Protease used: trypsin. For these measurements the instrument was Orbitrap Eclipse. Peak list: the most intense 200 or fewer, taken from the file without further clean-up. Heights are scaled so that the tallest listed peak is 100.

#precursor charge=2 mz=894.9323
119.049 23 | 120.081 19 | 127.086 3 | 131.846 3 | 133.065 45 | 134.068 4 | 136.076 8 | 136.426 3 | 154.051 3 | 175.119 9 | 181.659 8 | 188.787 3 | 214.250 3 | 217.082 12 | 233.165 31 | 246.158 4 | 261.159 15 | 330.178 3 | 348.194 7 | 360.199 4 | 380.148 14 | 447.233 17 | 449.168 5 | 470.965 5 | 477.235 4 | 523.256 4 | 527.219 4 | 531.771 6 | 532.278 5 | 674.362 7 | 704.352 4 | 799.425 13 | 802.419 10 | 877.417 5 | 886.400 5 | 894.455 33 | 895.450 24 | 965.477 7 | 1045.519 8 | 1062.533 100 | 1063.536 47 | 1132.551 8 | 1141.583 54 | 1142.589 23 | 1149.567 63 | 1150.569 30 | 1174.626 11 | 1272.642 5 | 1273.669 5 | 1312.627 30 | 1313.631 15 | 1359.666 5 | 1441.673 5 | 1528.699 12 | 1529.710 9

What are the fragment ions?
175.119: y_1, 360.199: y_3, 447.233: y_4, 674.362: y_6, 802.419: y_7, 965.477: y_8, 1062.533: y_9, 531.771: y_9²⁺, 1149.567: y_10, 1312.627: y_11, 1441.673: y_12, 1528.699: y_13, 261.159: b_2, 348.194: b_3, 477.235: b_4, 523.256: y_9-NH3²⁺, 330.178: b_3-H2O, 233.165: a_2, 217.082: internal-SE, 380.148: internal-SEY, 120.081: immonium F, 136.076: immonium Y, 1063.536: y_9 isotope, 1150.569: y_10 isotope, 1313.631: y_11 isotope, 1529.710: y_13 isotope

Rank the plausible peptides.
FISEYSPYQNISANR
Match probability: 0.99
Close rivals: nothing close

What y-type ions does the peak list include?
y1, y3, y4, y6, y7, y8, y9, y10, y11, y12 and y13.

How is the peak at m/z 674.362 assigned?
That peak, m/z 674.362, is y_6: the last 6 residues (NISANR), charge 1+.